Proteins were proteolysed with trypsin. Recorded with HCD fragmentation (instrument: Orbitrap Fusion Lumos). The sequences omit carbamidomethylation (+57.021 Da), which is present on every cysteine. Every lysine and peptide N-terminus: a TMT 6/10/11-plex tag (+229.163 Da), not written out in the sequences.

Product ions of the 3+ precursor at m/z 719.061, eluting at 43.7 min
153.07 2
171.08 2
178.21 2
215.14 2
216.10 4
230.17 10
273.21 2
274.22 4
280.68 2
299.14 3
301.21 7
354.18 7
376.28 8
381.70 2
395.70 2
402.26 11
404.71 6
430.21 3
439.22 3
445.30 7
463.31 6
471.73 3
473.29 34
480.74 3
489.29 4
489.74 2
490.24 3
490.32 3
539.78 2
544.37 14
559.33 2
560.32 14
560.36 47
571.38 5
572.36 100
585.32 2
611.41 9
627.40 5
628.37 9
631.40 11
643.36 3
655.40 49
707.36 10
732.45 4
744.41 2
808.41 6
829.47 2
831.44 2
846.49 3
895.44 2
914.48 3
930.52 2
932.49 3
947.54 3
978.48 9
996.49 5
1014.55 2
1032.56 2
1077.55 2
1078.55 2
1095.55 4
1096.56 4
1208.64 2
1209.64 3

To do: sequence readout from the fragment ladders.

The 3+ precursor ion, m/z 719.061, has neutral mass 2154.161 Da.

y series, read from the C-terminus, beginning at water plus a proton (19.018):
y1 376.28: +357.26 = K(+229.16)
y2 463.31: +87.03 = S
y3 560.36: +97.05 = P
y4 631.40: +71.04 = A
y5 732.45: +101.05 = T
y6 846.49: +114.04 = N
y7 947.54: +101.05 = T
Final y -> MH+: 1207.63 = a gap, left open

The b series is read from the N-terminus and starts from a proton (1.007):
b 489.29: +488.28 = a gap, left open
b 560.32: +71.03 = A
b 707.36: +147.04 = M(+15.99)
b 808.41: +101.05 = T
b 895.44: +87.03 = S
b 996.49: +101.05 = T
b 1095.55: +99.06 = V
b 1208.64: +113.09 = L/I

The steps fix [gap 488.28]AM[Oxidation]TSTVLTNTAPSK, where a mass stands for residues that they leave open. Each L may be isoleucine.

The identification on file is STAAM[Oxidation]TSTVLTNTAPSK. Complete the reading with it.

488.28 Da is [TMT6plex]-STA, whose residues add up to 488.280.
Whole peptide: calculated 2154.161 Da, measured 2154.161.

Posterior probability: 99%
Fragment matches: 230.17 [intact tag], 280.68 [y3²⁺], 376.28 [y1], 445.30 [y2-H2O], 463.31 [y2], 489.29 [b3], 560.32 [b4], 560.36 [y3], 631.40 [y4], 643.36 [b5-CH4SO], 707.36 [b5], 732.45 [y5], 744.41 [b6-CH4SO], 808.41 [b6], 829.47 [y6-NH3], 831.44 [b7-CH4SO], 846.49 [y6], 895.44 [b7], 930.52 [y7-NH3], 932.49 [b8-CH4SO], 947.54 [y7], 978.48 [b8-H2O], 996.49 [b8], 1077.55 [b9-H2O], 1095.55 [b9], 1096.56 [b9 13C], 1208.64 [b10], 1209.64 [b10 13C]